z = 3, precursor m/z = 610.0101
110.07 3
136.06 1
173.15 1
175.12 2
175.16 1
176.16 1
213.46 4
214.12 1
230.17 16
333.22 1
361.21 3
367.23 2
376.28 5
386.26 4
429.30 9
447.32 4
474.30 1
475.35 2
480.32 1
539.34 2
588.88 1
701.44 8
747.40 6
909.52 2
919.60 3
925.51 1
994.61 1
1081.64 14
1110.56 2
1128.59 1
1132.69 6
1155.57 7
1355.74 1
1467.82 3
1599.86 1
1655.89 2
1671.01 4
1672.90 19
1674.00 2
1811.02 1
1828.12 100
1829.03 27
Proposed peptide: (+229.16)-MIASDSHRPEVK(+229.16) [99%]
Calculated monoisotopic mass: 1827.0078 Da; Precursor mass error: +0.3 ppm; Explained intensity: 24%; Backbone bonds with an ion: 7 of 11; From protein: Bcl-2-associated transcription factor 1 (BCLAF1, Q9NYF8); Location: 537-548; Species: Homo sapiens; Measured neutral mass: 1827.008 Da
Matched peaks: 110.07 -> H immonium; 230.17 -> cleaved tag; 333.22 -> a1; 361.21 -> b1; 376.28 -> y1; 474.30 -> b2; 475.35 -> y2; 701.44 -> y4; 747.40 -> b5; 994.61 -> y6; 1081.64 -> y7; 1110.56 -> b8-17; 1467.82 -> y11

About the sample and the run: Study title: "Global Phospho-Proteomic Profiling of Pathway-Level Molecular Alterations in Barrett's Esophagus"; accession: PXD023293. The material is from Homo sapiens. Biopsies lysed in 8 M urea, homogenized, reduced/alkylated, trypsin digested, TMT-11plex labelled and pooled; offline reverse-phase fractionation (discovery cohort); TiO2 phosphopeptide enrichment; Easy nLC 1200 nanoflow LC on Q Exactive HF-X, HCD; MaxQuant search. Sample details: material: esophageal biopsy; multiplexed: Barrett's esophagus, paired adjacent normal and non-Barrett's control biopsies. enzyme=trypsin. The instrument used was Q Exactive HF-X. Multiply charged fragments may be listed at their singly charged m/z, since the data were charge-deconvoluted.